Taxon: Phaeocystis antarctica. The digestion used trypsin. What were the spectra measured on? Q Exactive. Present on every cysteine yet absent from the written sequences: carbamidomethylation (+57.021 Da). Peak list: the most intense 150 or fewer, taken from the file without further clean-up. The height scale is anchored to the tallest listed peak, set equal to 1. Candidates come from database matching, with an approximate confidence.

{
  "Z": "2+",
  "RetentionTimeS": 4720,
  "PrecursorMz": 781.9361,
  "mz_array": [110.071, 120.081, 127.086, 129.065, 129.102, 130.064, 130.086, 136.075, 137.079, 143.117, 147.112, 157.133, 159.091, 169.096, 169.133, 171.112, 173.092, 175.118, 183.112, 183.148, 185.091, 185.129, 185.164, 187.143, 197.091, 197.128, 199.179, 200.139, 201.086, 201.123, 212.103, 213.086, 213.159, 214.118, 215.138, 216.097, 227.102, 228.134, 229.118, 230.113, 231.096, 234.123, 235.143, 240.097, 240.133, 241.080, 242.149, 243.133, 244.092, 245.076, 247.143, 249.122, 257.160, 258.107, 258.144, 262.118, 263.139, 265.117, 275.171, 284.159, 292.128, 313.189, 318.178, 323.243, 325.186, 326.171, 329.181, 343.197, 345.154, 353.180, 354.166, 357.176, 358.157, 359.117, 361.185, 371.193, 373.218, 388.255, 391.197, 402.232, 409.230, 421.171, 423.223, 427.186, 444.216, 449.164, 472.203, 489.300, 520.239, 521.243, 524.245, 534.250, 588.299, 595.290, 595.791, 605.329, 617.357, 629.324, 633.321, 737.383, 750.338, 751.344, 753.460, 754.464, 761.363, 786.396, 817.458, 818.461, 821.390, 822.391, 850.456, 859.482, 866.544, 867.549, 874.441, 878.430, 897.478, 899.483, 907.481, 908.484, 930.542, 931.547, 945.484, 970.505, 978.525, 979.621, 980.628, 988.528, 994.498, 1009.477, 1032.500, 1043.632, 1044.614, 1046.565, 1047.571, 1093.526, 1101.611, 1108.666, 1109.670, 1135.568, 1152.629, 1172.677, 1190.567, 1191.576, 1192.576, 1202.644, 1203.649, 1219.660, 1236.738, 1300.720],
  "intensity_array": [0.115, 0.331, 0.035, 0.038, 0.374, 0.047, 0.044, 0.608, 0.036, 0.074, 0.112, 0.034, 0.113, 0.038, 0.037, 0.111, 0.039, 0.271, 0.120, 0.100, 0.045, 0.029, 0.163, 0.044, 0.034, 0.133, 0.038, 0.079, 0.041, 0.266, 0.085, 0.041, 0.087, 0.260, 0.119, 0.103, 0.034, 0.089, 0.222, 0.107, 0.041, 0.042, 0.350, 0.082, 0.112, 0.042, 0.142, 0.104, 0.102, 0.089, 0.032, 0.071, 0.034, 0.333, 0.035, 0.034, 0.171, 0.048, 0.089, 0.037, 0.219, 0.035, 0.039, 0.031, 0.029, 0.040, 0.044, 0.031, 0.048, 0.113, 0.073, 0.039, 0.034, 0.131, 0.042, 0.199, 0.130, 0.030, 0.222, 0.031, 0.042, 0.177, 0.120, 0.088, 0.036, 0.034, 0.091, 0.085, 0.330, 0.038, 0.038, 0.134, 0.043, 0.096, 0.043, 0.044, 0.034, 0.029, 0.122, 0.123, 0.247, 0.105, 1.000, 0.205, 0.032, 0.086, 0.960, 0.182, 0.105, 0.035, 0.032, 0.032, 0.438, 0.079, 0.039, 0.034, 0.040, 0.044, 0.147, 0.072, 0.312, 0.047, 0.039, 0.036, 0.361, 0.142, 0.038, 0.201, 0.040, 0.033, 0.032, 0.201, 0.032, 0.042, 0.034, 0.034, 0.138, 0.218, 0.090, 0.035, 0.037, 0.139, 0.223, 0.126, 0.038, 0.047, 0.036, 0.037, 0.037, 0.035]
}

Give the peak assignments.
175.118 = y1 +R; 817.458 = y7; 409.230 = y7++; 930.542 = y8 +I; 1043.632 = y9 +I; 1172.677 = y10 +E; 1300.720 = y11 +Q; 263.139 = b2 +VY; 391.197 = b3 +Q; 520.239 = b4 +E; 633.321 = b5 +I; 257.160 = y2-NH3; 753.460 = y7-CH4SO; 866.544 = y8-CH4SO; 979.621 = y9-CH4SO; 1108.666 = y10-CH4SO; 235.143 = a2; 605.329 = a5; 284.159 = int. PVS; 353.180 = int. QEI-H2O; 371.193 = int. QEI; 421.171 = int. YQE; 136.075 = imm. Y; 137.079 = imm. Y isotope; 521.243 = b4 isotope; 754.464 = y7-CH4SO isotope; 818.461 = y7 isotope; 867.549 = y8-CH4SO isotope; 931.547 = y8 isotope; 980.628 = y9-CH4SO isotope; 1109.670 = y10-CH4SO isotope

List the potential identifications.
VYQEIIPVSM[Oxidation]LVR 99%

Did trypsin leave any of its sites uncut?
Zero.